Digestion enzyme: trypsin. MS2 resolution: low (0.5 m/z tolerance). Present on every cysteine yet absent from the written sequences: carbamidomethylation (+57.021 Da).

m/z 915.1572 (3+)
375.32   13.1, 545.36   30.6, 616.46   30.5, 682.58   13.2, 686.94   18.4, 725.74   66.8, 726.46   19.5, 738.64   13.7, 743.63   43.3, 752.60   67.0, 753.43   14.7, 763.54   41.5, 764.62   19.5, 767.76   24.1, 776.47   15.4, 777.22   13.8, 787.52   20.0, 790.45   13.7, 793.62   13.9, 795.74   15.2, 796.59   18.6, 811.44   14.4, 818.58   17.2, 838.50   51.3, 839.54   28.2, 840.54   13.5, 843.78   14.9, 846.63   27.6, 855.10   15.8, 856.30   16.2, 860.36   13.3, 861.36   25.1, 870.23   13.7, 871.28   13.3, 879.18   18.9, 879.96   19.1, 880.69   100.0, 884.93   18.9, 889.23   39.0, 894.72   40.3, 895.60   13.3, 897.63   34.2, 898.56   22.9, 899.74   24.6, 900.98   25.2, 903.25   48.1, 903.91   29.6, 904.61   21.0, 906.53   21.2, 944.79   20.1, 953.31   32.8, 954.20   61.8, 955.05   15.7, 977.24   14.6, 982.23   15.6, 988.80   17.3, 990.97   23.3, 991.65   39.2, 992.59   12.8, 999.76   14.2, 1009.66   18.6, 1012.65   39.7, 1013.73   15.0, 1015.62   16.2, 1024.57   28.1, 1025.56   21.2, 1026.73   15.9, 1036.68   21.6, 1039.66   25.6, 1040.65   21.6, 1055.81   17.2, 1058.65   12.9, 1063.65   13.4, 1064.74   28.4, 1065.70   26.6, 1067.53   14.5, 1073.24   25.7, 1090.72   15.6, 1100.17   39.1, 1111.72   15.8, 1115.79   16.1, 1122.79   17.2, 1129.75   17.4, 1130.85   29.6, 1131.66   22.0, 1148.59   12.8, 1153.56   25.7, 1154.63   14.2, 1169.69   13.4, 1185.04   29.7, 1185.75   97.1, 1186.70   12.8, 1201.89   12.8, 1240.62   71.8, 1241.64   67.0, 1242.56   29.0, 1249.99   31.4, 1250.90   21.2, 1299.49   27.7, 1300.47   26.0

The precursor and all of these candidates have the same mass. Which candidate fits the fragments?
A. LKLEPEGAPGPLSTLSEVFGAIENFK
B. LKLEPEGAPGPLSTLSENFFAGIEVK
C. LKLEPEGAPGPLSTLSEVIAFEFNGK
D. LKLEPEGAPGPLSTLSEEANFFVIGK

(B)
A count of matched b and y ions gives 15 for A, 23 for B, 15 for C and 17 for D.

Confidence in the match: 0.99
Explained peaks:
1240.62	y11
752.60	b15++
1241.64	y11 isotope
838.50	b8
743.63	b15-H2O++
763.54	y7
1100.17	b21++
953.31	y18++
1249.99	b24++
545.36	y5
616.46	y6
1130.85	y22++
1064.74	b20++
839.54	b8 isotope
1024.57	y9
1299.49	b25++
1153.56	y10
990.97	b19++
1025.56	y9 isotope
764.62	y7 isotope
1154.63	y10 isotope
375.32	y3